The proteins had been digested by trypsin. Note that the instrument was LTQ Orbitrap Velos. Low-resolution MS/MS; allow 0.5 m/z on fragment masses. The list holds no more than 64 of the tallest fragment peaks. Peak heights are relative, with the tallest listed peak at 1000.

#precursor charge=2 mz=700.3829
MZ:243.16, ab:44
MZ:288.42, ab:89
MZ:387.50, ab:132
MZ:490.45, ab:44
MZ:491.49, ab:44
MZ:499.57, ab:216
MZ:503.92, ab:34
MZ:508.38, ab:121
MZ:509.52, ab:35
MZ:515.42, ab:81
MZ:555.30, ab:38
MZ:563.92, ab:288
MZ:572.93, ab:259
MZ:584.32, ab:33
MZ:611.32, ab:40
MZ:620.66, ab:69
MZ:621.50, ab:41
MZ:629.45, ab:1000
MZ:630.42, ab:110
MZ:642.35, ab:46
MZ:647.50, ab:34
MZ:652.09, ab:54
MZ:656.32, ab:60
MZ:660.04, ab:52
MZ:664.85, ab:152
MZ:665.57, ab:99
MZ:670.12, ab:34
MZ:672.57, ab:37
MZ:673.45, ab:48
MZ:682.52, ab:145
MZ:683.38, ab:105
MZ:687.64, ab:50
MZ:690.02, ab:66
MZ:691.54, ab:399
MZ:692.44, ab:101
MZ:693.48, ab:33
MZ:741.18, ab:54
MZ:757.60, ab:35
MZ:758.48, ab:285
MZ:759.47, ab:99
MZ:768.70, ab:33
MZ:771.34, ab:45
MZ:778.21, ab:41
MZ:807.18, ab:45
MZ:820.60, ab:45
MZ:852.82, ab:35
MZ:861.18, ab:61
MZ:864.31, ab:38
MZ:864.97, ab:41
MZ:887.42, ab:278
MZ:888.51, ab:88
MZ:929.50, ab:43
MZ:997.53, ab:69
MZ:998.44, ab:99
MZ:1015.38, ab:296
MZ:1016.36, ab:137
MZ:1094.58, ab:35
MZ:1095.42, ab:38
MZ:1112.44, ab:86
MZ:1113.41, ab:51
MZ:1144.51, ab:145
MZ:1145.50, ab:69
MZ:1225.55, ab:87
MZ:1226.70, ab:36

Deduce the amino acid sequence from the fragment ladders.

Given a precursor m/z of 700.3829 and a charge of 2+, the neutral mass equals 1398.751 Da.

y-ion series, C-terminus onward, starting at 19.018 (water plus a proton):
y2 288.42: +269.40 = possibly L/I + R
y3 387.50: +99.08 = V
y4 515.42: +127.92 = K/Q
y5 629.45: +114.03 = N
y6 758.48: +129.03 = E
y7 887.42: +128.94 = E
y8 1015.38: +127.96 = K/Q
y9 1144.51: +129.13 = E
Subtract the last y ion from the whole peptide (MH+): 255.25 = possibly R + V

Reading from the N-terminal end, the b series starts at a proton (1.007):
b ion 642.35: +641.34 = an unresolved gap
b ion 771.34: +128.99 = E
b ion 1112.44: +341.10 = an unresolved gap
b ion 1225.55: +113.11 = L/I
Spacing between the final b ion and MH+ minus water: 156.20 = R

That gives (255.25 Da)E(K/Q)EEN(K/Q)VLR; these steps do not settle the rest. Mass does not tell L from I, so L stands for either.

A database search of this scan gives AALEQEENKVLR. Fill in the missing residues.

Gap 255.25 -> AAL (255.158)
Whole peptide: calculated 1398.747 Da, measured 1398.751.

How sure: very high
Ions assigned:
y2 288.42
y3 387.50
y8²⁺ 508.38
y4 515.42
y9-H2O²⁺ 563.92
y9²⁺ 572.93
y5-H2O 611.32
y5 629.45
y5 isotope 630.42
b6 642.35
y11²⁺ 664.85
precursor-H2O²⁺ 691.54
y6 758.48
y6 isotope 759.47
b7 771.34
y7 887.42
y7 isotope 888.51
y8-H2O 997.53
y8-NH3 998.44
y8 1015.38
y8 isotope 1016.36
b10-H2O 1094.58
b10-NH3 1095.42
b10 1112.44
b10 isotope 1113.41
y9 1144.51
y9 isotope 1145.50
b11 1225.55
b11 isotope 1226.70